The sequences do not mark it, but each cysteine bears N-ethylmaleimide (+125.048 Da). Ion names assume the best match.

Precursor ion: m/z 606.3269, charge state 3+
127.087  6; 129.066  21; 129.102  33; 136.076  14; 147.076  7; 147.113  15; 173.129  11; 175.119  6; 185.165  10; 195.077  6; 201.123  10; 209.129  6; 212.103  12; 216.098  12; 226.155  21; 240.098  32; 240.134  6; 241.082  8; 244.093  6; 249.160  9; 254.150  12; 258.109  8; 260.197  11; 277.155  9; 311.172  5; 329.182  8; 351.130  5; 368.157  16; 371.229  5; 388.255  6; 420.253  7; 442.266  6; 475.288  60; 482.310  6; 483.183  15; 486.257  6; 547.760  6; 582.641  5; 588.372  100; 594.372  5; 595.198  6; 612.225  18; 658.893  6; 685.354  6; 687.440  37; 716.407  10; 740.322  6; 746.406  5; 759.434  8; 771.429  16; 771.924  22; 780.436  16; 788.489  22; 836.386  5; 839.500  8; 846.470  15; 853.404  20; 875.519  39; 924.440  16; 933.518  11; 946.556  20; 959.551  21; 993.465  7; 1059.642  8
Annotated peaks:
- y1-H2O, 129.102
- y1, 147.113
- int(TV-CO), 173.129
- int(TV), 201.123
- int(SQ), 216.098
- b2-H2O, 240.098
- b2-NH3, 241.082
- int(QD), 244.093
- b2, 258.109
- y2, 260.197
- int(ISQ-H2O), 311.172
- int(ISQ), 329.182
- b3-H2O, 368.157
- y3-NH3, 371.229
- y3, 388.255
- int(EKLA), 442.266
- y4, 475.288
- b4-H2O, 483.183
- int(DEKL), 486.257
- y5, 588.372
- y11++, 594.372
- b5-H2O, 612.225
- y12++, 658.893
- y6, 687.440
- y13++, 716.407
- b6-H2O, 740.322
- y14-H2O++, 771.429
- y14-NH3++, 771.924
- y14++, 780.436
- y7, 788.489
- b7-H2O, 853.404
- y8, 875.519
- b8-H2O, 924.440
- y9, 946.556
- y10, 1059.642
Interpretation: EQQDEKLASTVISQLK, probability 99%
Mods: none | Chemical formula: C77H133N21O29 | Theoretical neutral mass: 1815.9578 Da | Mass error: +0.6 ppm | Organism: Drosophila melanogaster | Neutral mass: 1815.959 Da | Order not fixed by the main ion series: E1-Q2

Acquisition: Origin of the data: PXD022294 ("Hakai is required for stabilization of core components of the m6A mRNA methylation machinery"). organism=Drosophila melanogaster. Conditions of this sample: strain: S2R+; material: cells; genotype: control knockdown (lacZ dsRNA). Digestion: trypsin. Mass spectrometer Q Exactive Plus, fragmentation HCD.